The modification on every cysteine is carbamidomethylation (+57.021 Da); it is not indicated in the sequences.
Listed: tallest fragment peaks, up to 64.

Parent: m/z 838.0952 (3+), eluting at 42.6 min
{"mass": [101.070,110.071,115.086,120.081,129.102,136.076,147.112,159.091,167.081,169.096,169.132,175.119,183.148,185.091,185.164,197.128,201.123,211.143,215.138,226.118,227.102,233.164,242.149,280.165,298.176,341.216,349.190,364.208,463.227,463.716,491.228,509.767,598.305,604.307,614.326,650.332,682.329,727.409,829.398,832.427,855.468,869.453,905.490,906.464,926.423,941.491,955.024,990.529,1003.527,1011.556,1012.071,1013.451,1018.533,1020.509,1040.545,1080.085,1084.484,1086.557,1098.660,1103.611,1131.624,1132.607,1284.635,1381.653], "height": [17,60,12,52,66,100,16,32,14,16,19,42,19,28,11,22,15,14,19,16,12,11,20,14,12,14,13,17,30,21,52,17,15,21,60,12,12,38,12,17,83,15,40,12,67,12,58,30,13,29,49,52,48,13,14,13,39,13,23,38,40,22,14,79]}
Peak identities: y1 (175.119) | y5 (598.305) | y8 (926.423) | y8++ (463.716) | y9 (1013.451) | y10 (1084.484) | y13 (1381.653) | y15++ (829.398) | b6 (614.326) | b7 (727.409) | b7++ (364.208) | b8 (855.468) | b9 (1018.533) | b9++ (509.767) | b10 (1131.624) | y13-H2O++ (682.329) | a9 (990.529) | precursor-NH3+++ (832.427) | int PS-H2O (167.081) | int LP-CO (183.148) | int PS (185.091) | int SL (201.123) | int LP (211.143) | int LQ (242.149) | int LPS-H2O (280.165) | int LPS (298.176) | imm Q (101.070) | imm H (110.071) | imm Y (136.076)
Sequence: RESGALLQYLPSLASPCANHATR
Confidence: near certain, 99%
Alternatives: -
Modified residues: only the fixed ones
Elemental formula: C107H174N34O34S
Observed mass: 2511.264 Da

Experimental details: The sample: run type: standard. Precursors were fragmented using HCD. Material: synthetic peptides.